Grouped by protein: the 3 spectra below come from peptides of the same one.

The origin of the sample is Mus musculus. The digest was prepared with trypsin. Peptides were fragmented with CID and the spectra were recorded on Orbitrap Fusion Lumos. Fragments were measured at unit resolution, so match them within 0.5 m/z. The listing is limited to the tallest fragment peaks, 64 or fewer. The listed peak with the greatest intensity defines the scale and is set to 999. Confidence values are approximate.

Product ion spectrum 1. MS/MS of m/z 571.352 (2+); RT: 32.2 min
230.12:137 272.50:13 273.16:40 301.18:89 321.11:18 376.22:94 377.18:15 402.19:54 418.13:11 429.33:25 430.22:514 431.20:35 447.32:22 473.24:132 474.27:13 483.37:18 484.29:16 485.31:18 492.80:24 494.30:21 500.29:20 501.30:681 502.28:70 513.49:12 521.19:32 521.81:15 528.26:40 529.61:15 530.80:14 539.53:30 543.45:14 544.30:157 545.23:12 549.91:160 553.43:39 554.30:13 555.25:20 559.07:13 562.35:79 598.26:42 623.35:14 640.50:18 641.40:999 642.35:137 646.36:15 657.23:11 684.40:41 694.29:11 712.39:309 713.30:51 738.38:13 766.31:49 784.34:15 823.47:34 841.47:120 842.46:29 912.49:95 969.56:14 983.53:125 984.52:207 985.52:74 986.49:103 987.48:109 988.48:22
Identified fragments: y1 376.22; y2 447.32; y3 544.30; y4 641.40; y5 712.39; y6 841.47; b1 301.18; b2 430.22; b3 501.30; b4 598.26; b6 766.31; y2-H2O 429.33; y6-H2O 823.47; a1 273.16; a2 402.19; a3 473.24; prec-H2O++ 562.35; y1 13C 377.18; b2 13C 431.20; b3 13C 502.28; y3 13C 545.23; y4 13C 642.35; y5 13C 713.30; y6 13C 842.46
Candidate sequences:
* [TMT6plex]-AEAPPAK[TMT6plex], probability 0.99

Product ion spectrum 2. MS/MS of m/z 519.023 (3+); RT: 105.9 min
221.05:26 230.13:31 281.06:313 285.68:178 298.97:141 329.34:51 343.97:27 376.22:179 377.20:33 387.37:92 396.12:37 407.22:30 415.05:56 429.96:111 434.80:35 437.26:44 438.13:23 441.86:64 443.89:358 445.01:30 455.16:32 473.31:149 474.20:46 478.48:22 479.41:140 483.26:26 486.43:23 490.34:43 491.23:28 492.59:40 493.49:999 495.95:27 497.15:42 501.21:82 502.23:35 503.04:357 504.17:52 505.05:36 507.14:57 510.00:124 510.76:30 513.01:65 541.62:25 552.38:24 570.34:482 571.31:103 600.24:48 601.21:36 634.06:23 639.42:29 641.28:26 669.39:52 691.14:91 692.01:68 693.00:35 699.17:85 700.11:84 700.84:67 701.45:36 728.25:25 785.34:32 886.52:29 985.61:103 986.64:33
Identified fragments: y1 376.22; y2 473.31; y3 570.34; y3++ 285.68; b3++ 387.37; b4 886.52; b4++ 443.89; b5 985.61; b5++ 493.49; y3-H2O 552.38; y1 13C 377.20; y2 13C 474.20; y3 13C 571.31; b5 13C 986.64
Candidate sequences:
* [TMT6plex]-K[TMT6plex]VSLVPPK[TMT6plex], probability 0.99

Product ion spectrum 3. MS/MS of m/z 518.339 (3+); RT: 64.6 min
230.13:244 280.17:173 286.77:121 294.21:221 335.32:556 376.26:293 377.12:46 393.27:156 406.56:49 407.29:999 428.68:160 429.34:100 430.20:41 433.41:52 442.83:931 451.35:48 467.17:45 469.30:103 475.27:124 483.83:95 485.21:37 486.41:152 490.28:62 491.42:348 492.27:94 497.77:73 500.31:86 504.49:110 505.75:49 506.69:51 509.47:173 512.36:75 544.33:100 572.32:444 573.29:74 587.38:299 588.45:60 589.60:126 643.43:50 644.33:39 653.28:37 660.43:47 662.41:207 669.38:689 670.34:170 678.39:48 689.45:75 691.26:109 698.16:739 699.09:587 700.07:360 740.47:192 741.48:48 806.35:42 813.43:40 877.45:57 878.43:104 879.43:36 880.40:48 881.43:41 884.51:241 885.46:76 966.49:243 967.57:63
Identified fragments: y1 376.26; y2 475.27; y3 572.32; y3++ 286.77; y4 669.38; y4++ 335.32; y5 740.47; y7 966.49; y7++ 483.83; b1 587.38; b1++ 294.21; b3 813.43; b3++ 407.29; b4 884.51; b4++ 442.83; b5++ 491.42; b7++ 589.60; y1 13C 377.12; y3 13C 573.29; b1 13C 588.45; y4 13C 670.34; y5 13C 741.48; b4 13C 885.46; y7 13C 967.57
Candidate sequences:
* [TMT6plex]-K[TMT6plex]PEAPPVK[TMT6plex], probability 0.99

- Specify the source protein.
  Titin (Ttn, A2ASS6).